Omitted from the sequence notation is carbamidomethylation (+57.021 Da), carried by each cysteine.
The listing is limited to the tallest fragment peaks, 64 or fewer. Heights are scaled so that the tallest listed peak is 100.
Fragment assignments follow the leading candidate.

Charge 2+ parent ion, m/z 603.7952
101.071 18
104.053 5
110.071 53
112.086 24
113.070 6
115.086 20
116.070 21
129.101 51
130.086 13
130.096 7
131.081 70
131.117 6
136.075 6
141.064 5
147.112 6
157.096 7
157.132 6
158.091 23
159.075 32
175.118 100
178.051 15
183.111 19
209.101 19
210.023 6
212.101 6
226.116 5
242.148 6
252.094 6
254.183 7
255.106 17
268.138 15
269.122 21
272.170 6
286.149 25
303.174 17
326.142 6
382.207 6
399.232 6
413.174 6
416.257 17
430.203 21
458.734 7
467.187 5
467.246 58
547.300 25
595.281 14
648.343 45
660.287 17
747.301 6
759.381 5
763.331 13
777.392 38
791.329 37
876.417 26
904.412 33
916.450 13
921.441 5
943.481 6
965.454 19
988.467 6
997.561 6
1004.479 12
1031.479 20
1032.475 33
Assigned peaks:
175.12,y1 +R
303.17,y2 +Q
416.26,y3 +L
547.30,y4 +M
648.34,y5 +T
777.39,y6 +E
467.25,y7^2+ +R
159.08,b2 +SA
430.20,b4 +DR
660.29,b6 +ET
791.33,b7 +M
904.41,b8 +L
1032.48,b9 +Q
158.09,y1-NH3
286.15,y2-NH3
399.23,y3-NH3
759.38,y6-H2O
916.45,y7-NH3
458.73,y7-NH3^2+
1031.48,y8-NH3
141.06,b2-H2O
413.17,b4-NH3
131.08,a2
763.33,a7
876.42,a8
1004.48,a9
595.28,precursor-NH3^2+
242.15,int LQ
101.07,imm Q
104.05,imm M
112.09,imm R-NH3
Match: SADRETMLQR, confident
Modified residues: none
Calculated mass: 1205.5823 Da
Intensity explained: 65%
Bonds covered: 8 of 9

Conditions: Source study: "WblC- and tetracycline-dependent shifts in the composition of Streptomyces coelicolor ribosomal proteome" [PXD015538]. Species: Streptomyces coelicolor A3(2). Recorded for this sample: strain: A3(2); material: 70S ribosome fraction; genotype: wild type; treatment: untreated. Enzyme used for proteolysis: trypsin. Instrument: Q Exactive, HCD.